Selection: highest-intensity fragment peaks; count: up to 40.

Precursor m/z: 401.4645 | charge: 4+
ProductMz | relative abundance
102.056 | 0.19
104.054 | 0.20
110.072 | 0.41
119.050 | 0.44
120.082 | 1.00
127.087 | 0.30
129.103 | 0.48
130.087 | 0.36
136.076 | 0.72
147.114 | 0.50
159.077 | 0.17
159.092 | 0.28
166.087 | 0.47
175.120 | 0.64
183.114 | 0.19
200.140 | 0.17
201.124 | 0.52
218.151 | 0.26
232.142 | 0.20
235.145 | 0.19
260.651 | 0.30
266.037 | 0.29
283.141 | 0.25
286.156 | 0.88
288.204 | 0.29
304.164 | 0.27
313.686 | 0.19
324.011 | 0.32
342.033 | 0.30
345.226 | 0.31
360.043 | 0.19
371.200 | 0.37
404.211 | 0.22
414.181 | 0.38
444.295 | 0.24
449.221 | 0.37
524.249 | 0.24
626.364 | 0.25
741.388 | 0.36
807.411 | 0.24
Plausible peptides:
1. VWYVSNIDGTHIAK [0.90]
PTMs: none | Formula: C74H111N19O21 | Theoretical neutral mass: 1601.8202 Da | Share of listed intensity explained: 44% | Backbone bonds with an ion: 6 of 13 | Taxon: Homo sapiens | Precursor neutral mass: 1601.829 Da | Residues the ladder does not order: V1-W2, V4-I7, G9-I12
Explained peaks:
110.072	H immonium
129.103	y1-18
130.087	y1-17
136.076	Y immonium
147.114	y1
159.092	W immonium
200.140	y2-18
201.124	y2-17
218.151	y2
286.156	b2
313.686	y6^2+
371.200	y7^2+
449.221	b3
626.364	y6
741.388	y7

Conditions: Derived from Homo sapiens. The sample: material: colorectal tissue, microdissected cells (FFPE); clinical group: cancer. Peptides were produced with trypsin as the protease. Fragmentation = HCD.